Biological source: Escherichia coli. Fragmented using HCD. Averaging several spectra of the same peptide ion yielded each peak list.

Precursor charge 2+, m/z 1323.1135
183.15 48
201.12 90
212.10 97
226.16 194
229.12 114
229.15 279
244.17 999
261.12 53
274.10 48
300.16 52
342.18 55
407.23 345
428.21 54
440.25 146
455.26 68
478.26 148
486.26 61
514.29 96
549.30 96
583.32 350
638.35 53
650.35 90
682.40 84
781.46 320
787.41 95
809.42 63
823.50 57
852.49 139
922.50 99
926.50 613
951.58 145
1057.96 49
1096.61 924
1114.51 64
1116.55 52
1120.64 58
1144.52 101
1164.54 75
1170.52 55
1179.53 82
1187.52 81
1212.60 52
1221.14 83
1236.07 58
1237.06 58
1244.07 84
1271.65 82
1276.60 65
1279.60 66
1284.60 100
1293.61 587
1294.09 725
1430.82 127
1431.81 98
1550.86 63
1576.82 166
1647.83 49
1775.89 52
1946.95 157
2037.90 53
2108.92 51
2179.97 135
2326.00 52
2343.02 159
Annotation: 244.17 (y2 +PK), 407.23 (y3 +Y), 478.26 (y4 +A), 549.30 (y5 +A), 650.35 (y6 +T), 787.41 (y7 +H), 229.12 (b2 +DL), 300.16 (b3 +A), 226.16 (y2-H2O), 1164.54 (y21-H2O^2), 201.12 (a2), 274.10 (internal SAD)
Putative peptide: DLAC[Carbamidomethyl]LGFSADLVMQSFCHTAAYPK (90%)
Chemical formula: C117H177N29O35S3
Intensity explained: 24%
Bonds covered: 8 of 23
Protein match: Aconitate hydratase B (acnB, P36683)
Protein positions: 427-450